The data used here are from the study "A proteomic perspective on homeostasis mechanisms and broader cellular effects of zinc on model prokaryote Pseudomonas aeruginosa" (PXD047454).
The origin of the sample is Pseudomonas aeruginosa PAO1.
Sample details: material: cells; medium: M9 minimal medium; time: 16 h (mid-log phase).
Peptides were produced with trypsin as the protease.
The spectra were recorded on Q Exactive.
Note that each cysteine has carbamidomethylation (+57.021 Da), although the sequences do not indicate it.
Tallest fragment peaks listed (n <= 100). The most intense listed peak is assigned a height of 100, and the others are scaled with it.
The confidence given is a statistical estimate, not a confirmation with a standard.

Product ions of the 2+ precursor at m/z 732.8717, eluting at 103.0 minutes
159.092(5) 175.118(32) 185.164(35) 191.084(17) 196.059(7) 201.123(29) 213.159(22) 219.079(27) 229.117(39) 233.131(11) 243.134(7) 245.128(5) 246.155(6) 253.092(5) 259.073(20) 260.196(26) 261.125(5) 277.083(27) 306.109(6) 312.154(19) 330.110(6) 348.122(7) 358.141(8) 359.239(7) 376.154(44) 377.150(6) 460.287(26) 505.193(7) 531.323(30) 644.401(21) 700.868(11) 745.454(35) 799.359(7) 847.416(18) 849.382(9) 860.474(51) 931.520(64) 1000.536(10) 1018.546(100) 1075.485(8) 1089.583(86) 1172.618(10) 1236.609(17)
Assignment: VEM[Oxidation]ASADTLATLAR
Confidence in the match: near certain, 99%
Modifications: oxidation on M3; Elemental formula: C60H105N17O23S; Bond coverage: 12 of 13; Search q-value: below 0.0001; Source protein: Resistance-Nodulation-Cell Division (RND) multidrug efflux membrane fusion protein MexE (mexE, Q9I0Y9)
Peak annotations:
175.118 → y1+ +R
246.155 → y2+ +A
359.239 → y3+ +L
460.287 → y4+ +T
531.323 → y5+ +A
644.401 → y6+ +L
745.454 → y7+ +T
860.474 → y8+ +D
931.520 → y9+ +A
1018.546 → y10+ +S
1089.583 → y11+ +A
1236.609 → y12+ +M[Oxidation]
229.117 → b2+ +VE
376.154 → b3+ +M[Oxidation]
1000.536 → y10-H2O+
1172.618 → y12-CH4SO+
312.154 → b3-CH4SO+
358.141 → b3-H2O+
201.123 → a2+
700.868 → parent-CH4SO++
191.084 → internal M[Oxidation]A-CO
219.079 → internal M[Oxidation]A
259.073 → internal EM[Oxidation]-H2O
277.083 → internal EM[Oxidation]
306.109 → internal M[Oxidation]AS
330.110 → internal EM[Oxidation]A-H2O
348.122 → internal EM[Oxidation]A
377.150 → internal M[Oxidation]ASA